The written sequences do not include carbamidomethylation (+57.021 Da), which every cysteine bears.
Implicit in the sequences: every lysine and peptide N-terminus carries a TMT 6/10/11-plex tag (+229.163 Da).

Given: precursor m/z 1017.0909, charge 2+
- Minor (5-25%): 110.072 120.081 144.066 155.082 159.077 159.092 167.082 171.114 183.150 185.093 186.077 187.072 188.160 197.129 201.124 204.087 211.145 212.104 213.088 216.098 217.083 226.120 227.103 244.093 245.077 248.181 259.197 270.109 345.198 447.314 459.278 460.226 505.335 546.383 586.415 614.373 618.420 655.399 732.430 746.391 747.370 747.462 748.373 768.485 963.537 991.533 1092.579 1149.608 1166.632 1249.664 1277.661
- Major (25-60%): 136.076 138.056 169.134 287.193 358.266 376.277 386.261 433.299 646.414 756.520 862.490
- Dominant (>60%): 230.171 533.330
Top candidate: GVFITN[Deamidated]ETGQPLIGK [0.99]
PTMs: deamidation on N6 | Elemental formula: C87[13C]8H155N19[15N]2O27 | Calculated mass: 2032.1610 Da | Precursor mass error: +3.1 ppm | From protein: Lysosomal alpha-glucosidase (Gaa, P70699) | Residues: 465-479 | Species: Mus musculus | Order taken from the database: P11-L12
Peaks accounted for:
- 376.277: y1
- 433.299: y2
- 546.383: y3
- 756.520: y5
- 287.193: b1
- 386.261: b2
- 533.330: b3
- 646.414: b4
- 747.462: b5
- 862.490: b6
- 991.533: b7
- 1092.579: b8
- 1149.608: b9
- 1277.661: b10
- 259.197: a1
- 358.266: a2
- 505.335: a3
- 618.420: a4
- 963.537: a7
- 1249.664: a10
- 159.077: internal-TG
- 171.114: internal-IG
- 183.150: internal-PL-CO
- 211.145: internal-PL
- 217.083: internal-TN[Deamidated]
- 226.120: internal-QP
- 245.077: internal-N[Deamidated]E
- 120.081: Imm-F
- 230.171: cleaved tag

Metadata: Taxon: Mus musculus. The sample: strain: C57BL/6J; material: pancreatic islets.